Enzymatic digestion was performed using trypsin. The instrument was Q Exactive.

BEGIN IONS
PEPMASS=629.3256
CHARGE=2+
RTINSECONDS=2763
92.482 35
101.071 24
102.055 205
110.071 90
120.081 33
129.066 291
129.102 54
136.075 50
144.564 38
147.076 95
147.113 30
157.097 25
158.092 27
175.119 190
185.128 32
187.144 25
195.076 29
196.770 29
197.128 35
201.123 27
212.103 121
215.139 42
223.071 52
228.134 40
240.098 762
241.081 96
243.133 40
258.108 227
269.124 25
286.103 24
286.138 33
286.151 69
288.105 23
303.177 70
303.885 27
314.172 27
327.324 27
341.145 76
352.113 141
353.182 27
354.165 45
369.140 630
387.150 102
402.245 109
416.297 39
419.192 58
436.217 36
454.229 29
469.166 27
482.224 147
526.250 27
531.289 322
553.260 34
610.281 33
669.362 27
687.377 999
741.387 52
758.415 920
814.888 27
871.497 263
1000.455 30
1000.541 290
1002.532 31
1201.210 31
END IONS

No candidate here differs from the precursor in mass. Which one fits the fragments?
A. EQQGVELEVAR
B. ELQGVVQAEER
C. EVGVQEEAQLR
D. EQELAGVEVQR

EQELAGVEVQR, choice D. b and y ions that find a matching peak: 3 for A, 2 for B, 2 for C and 10 for D.

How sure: 0.99
Peaks accounted for: 687.377 = y6, 758.415 = y7, 240.098 = b2-H2O, 369.140 = b3-H2O, 531.289 = y4, 129.066 = AG internal, 1000.541 = y9, 871.497 = y8, 258.108 = b2, 102.055 = a1, 175.119 = y1, 482.224 = b4-H2O, 402.245 = y3, 387.150 = b3, 241.081 = b2-NH3, 303.177 = y2, 286.151 = y2-NH3, 129.102 = GV-CO internal, 741.387 = y7-NH3, 215.139 = EL-CO internal, 243.133 = EL internal, 228.134 = VQ internal, 553.260 = b5-H2O, 610.281 = b6-H2O, 286.138 = GVE internal, 185.128 = LA internal, 669.362 = y6-H2O, 158.092 = y1-NH3, 314.172 = ELA internal, 157.097 = GV internal, 101.071 = imm(Q)